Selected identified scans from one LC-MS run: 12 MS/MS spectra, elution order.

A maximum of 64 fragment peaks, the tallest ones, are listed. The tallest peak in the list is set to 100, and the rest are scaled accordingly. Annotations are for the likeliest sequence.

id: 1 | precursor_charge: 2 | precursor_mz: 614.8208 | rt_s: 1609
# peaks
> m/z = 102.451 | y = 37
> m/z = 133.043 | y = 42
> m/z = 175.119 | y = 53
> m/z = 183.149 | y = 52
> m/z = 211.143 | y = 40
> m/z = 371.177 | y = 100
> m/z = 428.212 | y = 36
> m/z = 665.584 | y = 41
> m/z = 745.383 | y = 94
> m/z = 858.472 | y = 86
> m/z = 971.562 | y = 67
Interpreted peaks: 175.12 y1 +R; 745.38 y7; 858.47 y8 +I; 971.56 y9 +I; 371.18 b3 +C(+57.02)PI; 133.04 a1
Interpretation: C(+57.02)PIIGDVAEVR
Estimated probability: 0.90

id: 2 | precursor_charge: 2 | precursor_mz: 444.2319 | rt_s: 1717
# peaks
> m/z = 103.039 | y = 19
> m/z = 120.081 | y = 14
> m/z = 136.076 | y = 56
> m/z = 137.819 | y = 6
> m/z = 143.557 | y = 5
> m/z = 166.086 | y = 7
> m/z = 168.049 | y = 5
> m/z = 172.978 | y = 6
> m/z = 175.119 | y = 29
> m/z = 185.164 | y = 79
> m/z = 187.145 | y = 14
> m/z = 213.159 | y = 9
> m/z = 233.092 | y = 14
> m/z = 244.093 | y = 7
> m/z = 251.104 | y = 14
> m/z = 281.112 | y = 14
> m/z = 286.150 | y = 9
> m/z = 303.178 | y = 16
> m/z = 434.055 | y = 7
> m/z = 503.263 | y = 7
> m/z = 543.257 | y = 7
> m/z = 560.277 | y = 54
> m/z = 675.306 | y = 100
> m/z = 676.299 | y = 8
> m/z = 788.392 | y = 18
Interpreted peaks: 175.12 y1 +R; 303.18 y3 +GA; 503.26 y5 +AE; 560.28 y6 +G; 675.31 y7 +D; 788.39 y8 +I; 213.16 b2 +VI; 286.15 y3-NH3; 543.26 y6-NH3; 185.16 a2; 244.09 int DGA
Interpretation: VIDGAEGAR
Estimated probability: 0.90
Close rivals: VLNEEQR (prob. 0.10)

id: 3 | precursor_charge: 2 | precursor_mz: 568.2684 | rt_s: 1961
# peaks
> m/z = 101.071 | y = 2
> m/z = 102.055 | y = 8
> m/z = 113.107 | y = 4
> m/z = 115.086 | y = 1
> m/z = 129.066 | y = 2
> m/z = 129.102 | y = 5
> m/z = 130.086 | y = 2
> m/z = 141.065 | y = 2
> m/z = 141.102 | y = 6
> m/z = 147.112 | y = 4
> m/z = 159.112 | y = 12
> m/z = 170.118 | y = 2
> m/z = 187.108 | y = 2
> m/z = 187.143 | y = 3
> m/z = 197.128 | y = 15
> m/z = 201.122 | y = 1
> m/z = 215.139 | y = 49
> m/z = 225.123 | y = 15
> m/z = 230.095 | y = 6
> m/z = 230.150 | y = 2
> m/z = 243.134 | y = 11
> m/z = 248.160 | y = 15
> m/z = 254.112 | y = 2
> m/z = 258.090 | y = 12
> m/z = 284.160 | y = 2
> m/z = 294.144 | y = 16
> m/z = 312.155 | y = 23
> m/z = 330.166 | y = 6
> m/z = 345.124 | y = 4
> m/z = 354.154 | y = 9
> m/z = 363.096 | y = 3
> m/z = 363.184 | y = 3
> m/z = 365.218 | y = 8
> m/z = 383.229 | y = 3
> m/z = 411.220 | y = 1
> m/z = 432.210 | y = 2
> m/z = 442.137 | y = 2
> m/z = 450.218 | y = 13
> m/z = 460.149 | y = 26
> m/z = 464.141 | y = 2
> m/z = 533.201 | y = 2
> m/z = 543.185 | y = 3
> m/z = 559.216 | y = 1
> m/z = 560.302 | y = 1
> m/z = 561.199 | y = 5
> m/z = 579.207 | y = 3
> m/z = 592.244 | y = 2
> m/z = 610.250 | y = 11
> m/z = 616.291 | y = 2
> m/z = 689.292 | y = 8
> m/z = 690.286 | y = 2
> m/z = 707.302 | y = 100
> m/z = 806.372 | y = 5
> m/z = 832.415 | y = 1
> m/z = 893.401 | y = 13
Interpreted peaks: 147.11 y1 +K; 248.16 y2 +T; 363.18 y3 +D; 450.22 y4 +S; 610.25 y5 +C(+57.02); 707.30 y6 +P; 354.15 y6^2; 806.37 y7 +V; 893.40 y8 +S; 243.13 b2 +EL; 330.17 b3 +S; 129.10 y1-H2O; 130.09 y1-NH3; 230.15 y2-H2O; 432.21 y4-H2O; 592.24 y5-H2O; 689.29 y6-H2O; 225.12 b2-H2O; 312.16 b3-H2O; 411.22 b4-H2O; 102.06 a1; 215.14 a2; 159.11 int SV-CO; 187.11 int SV; 197.13 int VP; 201.12 int LS; 230.10 int PC(+57.02)-CO; 258.09 int PC(+57.02); 284.16 int SVP; 345.12 int PC(+57.02)S; 363.10 int C(+57.02)SD; 460.15 int PC(+57.02)SD; 464.14 int C(+57.02)SDT; 561.20 int PC(+57.02)SDT
Interpretation: ELSVPC(+57.02)SDTK
Estimated probability: 0.99

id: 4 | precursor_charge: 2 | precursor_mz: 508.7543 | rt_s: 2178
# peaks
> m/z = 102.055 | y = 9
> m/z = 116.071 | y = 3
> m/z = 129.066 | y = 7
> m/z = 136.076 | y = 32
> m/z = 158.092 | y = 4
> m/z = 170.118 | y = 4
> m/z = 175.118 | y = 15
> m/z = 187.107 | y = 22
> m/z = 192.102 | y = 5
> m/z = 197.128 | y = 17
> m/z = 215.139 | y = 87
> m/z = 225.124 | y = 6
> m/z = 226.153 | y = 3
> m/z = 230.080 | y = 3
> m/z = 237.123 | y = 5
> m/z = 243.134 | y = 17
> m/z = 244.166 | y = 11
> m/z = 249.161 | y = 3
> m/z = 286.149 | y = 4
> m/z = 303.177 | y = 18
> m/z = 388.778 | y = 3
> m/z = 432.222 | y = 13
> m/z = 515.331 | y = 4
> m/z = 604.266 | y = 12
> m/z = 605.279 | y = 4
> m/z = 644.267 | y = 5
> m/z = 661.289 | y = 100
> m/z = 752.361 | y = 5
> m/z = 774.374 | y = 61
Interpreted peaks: 175.12 y1 +R; 303.18 y2 +Q; 432.22 y3 +E; 604.27 y5 +GD; 661.29 y6 +G; 774.37 y7 +I; 243.13 b2 +EI; 158.09 y1-NH3; 286.15 y2-NH3; 644.27 y6-NH3; 225.12 b2-H2O; 102.06 a1; 215.14 a2
Interpretation: EIIGGDEQR
Estimated probability: 0.99

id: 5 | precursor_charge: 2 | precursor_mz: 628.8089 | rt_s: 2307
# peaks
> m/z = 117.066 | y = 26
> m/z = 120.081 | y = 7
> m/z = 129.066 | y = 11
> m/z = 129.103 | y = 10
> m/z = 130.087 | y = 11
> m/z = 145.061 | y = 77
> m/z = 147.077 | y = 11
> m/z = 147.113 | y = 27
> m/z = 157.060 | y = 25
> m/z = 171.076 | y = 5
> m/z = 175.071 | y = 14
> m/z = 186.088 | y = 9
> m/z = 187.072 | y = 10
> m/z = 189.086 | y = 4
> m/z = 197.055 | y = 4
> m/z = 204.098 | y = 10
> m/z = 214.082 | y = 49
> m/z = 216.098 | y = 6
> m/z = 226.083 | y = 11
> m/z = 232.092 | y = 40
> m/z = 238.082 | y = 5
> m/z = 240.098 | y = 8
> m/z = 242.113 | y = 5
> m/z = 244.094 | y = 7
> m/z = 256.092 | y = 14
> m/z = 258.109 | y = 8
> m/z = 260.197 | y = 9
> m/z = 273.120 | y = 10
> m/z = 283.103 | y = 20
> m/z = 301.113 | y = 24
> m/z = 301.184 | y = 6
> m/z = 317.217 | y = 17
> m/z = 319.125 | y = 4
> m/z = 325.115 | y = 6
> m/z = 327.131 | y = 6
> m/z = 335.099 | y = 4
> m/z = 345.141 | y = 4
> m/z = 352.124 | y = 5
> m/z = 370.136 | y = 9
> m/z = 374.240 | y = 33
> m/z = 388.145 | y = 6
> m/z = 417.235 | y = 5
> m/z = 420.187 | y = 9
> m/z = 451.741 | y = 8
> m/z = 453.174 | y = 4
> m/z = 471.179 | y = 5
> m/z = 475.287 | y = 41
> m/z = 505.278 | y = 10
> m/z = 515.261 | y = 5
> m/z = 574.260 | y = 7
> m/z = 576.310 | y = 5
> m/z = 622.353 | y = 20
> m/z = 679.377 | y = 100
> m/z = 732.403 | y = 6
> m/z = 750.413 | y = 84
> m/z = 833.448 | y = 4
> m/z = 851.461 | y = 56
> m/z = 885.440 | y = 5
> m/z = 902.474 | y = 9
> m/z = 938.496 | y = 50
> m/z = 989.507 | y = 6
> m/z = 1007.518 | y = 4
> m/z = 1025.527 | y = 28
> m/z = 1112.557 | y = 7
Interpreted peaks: 147.11 y1 +K; 260.20 y2 +I; 317.22 y3 +G; 374.24 y4 +G; 475.29 y5 +T; 622.35 y6 +F; 679.38 y7 +G; 750.41 y8 +A; 851.46 y9 +T; 938.50 y10 +S; 1025.53 y11 +S; 1112.56 y12 +S; 145.06 b2 +SG; 232.09 b3 +S; 319.13 b4 +S; 129.10 y1-H2O; 130.09 y1-NH3; 732.40 y8-H2O; 833.45 y9-H2O; 1007.52 y11-H2O; 214.08 b3-H2O; 301.11 b4-H2O; 388.15 b5-H2O; 117.07 a2; 204.10 a3; 129.07 int AG; 147.08 int SS-CO; 157.06 int SS-H2O; 171.08 int ST-H2O; 175.07 int SS; 189.09 int ST; 216.10 int TGG; 120.08 imm F
Interpretation: SGSSSTAGFTGGIK
Estimated probability: 0.99

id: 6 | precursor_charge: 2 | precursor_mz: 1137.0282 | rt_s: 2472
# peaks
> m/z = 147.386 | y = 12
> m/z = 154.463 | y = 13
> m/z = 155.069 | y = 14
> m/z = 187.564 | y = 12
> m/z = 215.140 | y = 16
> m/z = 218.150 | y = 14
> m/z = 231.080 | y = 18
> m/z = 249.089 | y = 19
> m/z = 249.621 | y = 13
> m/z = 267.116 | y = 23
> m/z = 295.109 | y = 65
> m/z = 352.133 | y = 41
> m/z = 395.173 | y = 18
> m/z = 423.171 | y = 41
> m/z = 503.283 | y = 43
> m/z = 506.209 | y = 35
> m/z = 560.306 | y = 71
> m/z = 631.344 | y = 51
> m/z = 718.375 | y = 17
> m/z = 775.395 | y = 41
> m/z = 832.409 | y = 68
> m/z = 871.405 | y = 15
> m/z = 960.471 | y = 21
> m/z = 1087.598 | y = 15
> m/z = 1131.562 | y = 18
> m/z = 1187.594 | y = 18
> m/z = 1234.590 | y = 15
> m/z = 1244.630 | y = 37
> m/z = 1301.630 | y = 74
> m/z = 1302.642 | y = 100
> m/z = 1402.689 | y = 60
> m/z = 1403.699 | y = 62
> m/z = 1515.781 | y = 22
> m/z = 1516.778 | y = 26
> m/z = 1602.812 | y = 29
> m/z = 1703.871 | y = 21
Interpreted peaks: 218.15 y2 +AK; 503.28 y5 +PST; 560.31 y6 +G; 631.34 y7 +A; 718.38 y8 +S; 775.40 y9 +G; 832.41 y10 +G; 960.47 y11 +Q; 1187.59 y14 +GGL; 1244.63 y15 +G; 1301.63 y16 +G; 1402.69 y17 +T; 1515.78 y18 +L; 1602.81 y19 +S; 1703.87 y20 +T; 295.11 b2 +M(+15.99)F; 352.13 b3 +G; 423.17 b4 +A; 506.21 b5-CH4SO; 267.12 a2; 395.17 a4; 215.14 int LT; 231.08 int M(+15.99)T-H2O; 249.09 int M(+15.99)T; 1302.64 y16 iso1; 1403.70 y17 iso1; 1516.78 y18 iso1
Interpretation: M(+15.99)FGAM(+15.99)TSLTGGGGLQGGSAGPSTAK
Estimated probability: 0.99

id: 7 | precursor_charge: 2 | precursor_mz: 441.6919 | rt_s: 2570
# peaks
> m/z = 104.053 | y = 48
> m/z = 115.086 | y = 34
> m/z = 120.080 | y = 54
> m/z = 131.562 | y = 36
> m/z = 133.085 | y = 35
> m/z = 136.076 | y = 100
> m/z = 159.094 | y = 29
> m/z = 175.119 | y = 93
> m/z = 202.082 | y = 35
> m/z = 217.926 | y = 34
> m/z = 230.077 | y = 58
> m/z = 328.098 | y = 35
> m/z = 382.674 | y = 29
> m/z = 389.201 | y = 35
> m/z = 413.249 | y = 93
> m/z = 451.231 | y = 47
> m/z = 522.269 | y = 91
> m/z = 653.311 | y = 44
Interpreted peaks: 175.12 y1 +R; 451.23 y3 +FE; 522.27 y4 +A; 653.31 y5 +M; 230.08 b2 +ND; 202.08 a2; 104.05 imm M; 120.08 imm F
Interpretation: NDMAFER
Estimated probability: 0.95

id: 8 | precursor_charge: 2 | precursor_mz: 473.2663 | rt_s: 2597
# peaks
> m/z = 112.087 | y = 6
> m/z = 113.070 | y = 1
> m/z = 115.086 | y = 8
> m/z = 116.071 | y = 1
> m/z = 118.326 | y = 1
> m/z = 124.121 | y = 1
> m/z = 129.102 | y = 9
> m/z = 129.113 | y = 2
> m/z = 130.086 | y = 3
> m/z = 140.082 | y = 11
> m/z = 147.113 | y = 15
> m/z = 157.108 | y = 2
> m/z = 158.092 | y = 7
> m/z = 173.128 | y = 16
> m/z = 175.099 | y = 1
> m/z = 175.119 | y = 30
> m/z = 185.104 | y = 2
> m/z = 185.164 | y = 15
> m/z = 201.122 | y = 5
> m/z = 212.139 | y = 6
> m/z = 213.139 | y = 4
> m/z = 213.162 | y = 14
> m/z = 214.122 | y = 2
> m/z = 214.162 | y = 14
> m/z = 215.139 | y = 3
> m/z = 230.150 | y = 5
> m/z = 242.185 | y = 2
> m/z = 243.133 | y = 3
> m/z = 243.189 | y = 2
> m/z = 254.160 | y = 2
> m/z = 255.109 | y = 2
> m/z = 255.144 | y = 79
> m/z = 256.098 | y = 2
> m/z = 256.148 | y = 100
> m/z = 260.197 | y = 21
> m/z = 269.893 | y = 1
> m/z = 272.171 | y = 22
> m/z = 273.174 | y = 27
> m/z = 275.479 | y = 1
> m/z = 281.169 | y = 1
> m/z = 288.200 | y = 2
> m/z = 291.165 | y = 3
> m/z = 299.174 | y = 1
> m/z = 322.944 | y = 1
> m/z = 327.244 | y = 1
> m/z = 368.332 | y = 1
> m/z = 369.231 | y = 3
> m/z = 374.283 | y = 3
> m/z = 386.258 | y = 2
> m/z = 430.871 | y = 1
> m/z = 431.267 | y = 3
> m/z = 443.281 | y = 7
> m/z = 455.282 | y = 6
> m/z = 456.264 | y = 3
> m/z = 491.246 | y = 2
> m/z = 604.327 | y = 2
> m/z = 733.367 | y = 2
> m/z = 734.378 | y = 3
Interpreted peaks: 147.11 y1 +K; 291.17 y3 +GS; 491.25 y5 +AE; 604.33 y6 +L; 733.37 y7 +E; 213.16 b2 +VL; 455.28 b4 +EL; 129.10 y1-H2O; 130.09 y1-NH3; 185.16 a2
Interpretation: VLELAEGSK
Estimated probability: 0.90

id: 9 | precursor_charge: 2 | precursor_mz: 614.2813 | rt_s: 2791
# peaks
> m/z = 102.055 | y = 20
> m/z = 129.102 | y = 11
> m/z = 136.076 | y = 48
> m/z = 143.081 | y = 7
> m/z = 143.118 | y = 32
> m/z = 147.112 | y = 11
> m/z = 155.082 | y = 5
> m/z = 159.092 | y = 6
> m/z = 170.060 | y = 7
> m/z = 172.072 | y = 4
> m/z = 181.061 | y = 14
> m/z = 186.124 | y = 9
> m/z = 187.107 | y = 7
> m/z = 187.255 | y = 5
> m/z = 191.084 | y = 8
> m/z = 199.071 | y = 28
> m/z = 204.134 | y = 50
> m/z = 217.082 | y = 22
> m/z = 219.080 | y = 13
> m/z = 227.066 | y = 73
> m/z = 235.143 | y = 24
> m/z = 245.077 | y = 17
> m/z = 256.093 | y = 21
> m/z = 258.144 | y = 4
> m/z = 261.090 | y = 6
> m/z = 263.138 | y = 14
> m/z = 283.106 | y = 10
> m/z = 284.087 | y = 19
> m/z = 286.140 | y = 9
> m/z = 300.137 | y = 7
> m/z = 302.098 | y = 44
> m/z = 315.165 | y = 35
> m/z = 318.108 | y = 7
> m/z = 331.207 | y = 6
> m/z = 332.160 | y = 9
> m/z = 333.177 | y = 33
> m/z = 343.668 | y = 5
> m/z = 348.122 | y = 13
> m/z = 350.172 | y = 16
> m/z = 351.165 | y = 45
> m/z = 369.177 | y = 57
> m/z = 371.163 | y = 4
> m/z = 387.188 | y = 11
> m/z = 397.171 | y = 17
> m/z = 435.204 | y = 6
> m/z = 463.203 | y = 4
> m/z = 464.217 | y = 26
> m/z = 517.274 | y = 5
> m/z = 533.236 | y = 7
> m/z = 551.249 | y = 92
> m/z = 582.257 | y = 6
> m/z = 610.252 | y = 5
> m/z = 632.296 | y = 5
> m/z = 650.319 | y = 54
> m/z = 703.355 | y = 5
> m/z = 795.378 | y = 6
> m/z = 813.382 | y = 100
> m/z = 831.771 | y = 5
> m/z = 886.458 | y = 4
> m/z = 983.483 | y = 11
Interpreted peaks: 147.11 y1 +K; 204.13 y2 +G; 333.18 y3 +E; 464.22 y4 +M; 551.25 y5 +S; 650.32 y6 +V; 813.38 y7 +Y; 983.48 y9 +GI; 245.08 b2 +ED; 302.10 b3 +G; 129.10 y1-H2O; 186.12 y2-H2O; 187.11 y2-NH3; 315.17 y3-H2O; 533.24 y5-H2O; 795.38 y7-H2O; 227.07 b2-H2O; 284.09 b3-H2O; 397.17 b4-H2O; 102.06 a1; 217.08 a2; 191.08 int SM-CO; 219.08 int SM; 235.14 int YV-CO; 261.09 int ME; 263.14 int YV; 286.14 int DGI; 332.16 int YVS-H2O; 348.12 int SME; 350.17 int YVS; 136.08 imm Y
Interpretation: EDGIYVSMEGK
Estimated probability: 0.99

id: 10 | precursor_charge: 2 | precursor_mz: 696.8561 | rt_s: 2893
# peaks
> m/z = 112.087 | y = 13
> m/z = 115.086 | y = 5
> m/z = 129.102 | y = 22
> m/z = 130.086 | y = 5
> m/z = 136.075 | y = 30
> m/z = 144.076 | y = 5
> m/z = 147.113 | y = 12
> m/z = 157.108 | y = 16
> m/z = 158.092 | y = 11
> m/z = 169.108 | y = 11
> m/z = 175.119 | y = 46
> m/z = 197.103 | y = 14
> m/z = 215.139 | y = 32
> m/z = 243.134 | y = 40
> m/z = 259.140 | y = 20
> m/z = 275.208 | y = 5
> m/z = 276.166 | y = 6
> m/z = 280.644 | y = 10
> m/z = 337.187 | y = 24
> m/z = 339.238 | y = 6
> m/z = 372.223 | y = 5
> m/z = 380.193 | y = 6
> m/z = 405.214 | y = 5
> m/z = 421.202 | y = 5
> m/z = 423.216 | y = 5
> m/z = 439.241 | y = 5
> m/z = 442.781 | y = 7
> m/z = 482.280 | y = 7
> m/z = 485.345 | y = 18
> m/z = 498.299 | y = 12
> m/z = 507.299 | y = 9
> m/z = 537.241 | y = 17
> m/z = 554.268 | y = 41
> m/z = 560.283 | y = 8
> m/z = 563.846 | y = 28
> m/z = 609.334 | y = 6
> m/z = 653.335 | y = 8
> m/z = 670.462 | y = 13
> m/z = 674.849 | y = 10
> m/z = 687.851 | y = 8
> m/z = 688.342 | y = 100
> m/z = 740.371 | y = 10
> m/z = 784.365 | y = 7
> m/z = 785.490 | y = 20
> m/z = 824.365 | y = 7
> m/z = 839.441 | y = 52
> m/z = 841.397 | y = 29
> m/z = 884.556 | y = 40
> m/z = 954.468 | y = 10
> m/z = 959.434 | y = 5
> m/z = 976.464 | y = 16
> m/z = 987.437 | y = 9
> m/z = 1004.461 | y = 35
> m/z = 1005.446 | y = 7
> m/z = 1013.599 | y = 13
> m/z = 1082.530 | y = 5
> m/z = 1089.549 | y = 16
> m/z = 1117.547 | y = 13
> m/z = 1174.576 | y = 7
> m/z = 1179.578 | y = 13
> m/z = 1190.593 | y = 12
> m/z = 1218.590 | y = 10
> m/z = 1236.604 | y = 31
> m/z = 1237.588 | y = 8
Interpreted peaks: 175.12 y1 +R; 276.17 y2 +T; 609.33 y5 +GYI; 740.37 y6 +M; 839.44 y7 +V; 954.47 y8 +D; 1082.53 y9 +Q; 1179.58 y10 +P; 1236.60 y11 +G; 439.24 b4; 554.27 b5 +D; 653.34 b6 +V; 841.40 b8 +MG; 421.20 b8^2; 1004.46 b9 +Y; 1117.55 b10 +I; 1218.59 b11 +T; 157.11 y1-H2O; 158.09 y1-NH3; 259.14 y2-NH3; 372.22 y3-NH3; 197.10 b2-NH3; 537.24 b5-NH3; 824.37 b8-NH3; 987.44 b9-NH3; 976.46 a9; 1089.55 a10; 1190.59 a11; 687.85 prec-H2O^2; 688.34 prec-NH3^2; 215.14 int IT; 112.09 imm R-NH3; 136.08 imm Y
Interpretation: RGPQDVMGYITR
Estimated probability: 0.99

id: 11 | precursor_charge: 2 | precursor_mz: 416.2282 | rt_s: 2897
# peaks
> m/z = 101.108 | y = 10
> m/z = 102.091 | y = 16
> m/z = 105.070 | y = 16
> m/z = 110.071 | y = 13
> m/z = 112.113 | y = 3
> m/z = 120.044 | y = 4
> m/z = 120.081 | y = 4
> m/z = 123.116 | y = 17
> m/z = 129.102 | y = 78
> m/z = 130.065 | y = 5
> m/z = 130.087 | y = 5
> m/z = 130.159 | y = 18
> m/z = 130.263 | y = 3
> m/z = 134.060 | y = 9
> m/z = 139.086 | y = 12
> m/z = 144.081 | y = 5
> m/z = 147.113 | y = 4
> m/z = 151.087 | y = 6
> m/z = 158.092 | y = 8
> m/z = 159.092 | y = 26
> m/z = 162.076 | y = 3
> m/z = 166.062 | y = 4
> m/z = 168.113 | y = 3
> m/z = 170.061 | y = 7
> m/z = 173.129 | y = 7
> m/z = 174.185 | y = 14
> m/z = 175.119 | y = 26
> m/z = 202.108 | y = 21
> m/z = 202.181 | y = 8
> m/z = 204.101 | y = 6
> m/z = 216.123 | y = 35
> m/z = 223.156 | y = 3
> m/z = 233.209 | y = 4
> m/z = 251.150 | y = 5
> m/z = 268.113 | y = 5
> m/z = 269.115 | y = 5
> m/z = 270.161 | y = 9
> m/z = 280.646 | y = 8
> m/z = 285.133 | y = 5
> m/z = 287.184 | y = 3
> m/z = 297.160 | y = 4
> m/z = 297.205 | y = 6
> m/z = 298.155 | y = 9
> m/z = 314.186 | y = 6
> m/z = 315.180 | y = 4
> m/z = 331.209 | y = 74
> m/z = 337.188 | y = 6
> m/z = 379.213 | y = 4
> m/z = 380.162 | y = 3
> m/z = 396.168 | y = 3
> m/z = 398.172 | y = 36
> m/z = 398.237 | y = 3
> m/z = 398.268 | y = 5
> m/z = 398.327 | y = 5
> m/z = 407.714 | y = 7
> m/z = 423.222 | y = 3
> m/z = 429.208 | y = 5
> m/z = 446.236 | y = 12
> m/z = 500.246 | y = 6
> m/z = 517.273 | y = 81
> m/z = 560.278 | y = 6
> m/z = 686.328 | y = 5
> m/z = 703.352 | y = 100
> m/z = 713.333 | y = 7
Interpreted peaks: 175.12 y1 +R; 331.21 y3 +GV; 446.24 y4 +D; 517.27 y5 +A; 703.35 y6 +W; 315.18 b2 +KW; 158.09 y1-NH3; 314.19 y3-NH3; 429.21 y4-NH3; 500.25 y5-NH3; 686.33 y6-NH3; 298.16 b2-NH3; 101.11 a1; 287.18 a2; 407.71 prec-NH3^2; 159.09 imm W
Interpretation: KWADGVR
Estimated probability: 0.99

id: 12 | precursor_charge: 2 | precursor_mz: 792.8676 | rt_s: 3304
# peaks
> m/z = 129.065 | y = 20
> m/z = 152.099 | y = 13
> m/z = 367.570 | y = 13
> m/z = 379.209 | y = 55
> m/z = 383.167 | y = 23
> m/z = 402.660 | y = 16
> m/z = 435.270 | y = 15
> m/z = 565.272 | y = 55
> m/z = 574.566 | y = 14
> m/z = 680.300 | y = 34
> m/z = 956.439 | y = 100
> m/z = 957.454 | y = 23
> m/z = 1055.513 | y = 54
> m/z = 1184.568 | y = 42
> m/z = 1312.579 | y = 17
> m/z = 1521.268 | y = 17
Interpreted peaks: 379.21 y3 +GFR; 565.27 y5 +AD; 680.30 y6 +D; 956.44 y8 +YI; 1055.51 y9 +V; 1184.57 y10 +E; 129.07 b2 +AG; 383.17 b6-H2O
Interpretation: AGGSGAEVYIDADGFR
Estimated probability: 0.90

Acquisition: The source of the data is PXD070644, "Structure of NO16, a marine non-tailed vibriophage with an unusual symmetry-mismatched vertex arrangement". The study's record names Vibrio anguillarum and Elsinorevirus NO16. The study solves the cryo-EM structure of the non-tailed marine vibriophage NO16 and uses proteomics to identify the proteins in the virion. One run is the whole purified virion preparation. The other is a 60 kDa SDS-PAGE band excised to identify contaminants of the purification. The sample: strain: NO16; material: purified virions; extract: S-Trap trypsin digestion; genome: MH730557. Proteins were digested with trypsin. MS2 spectra: HCD, acquired on Orbitrap Exploris 240.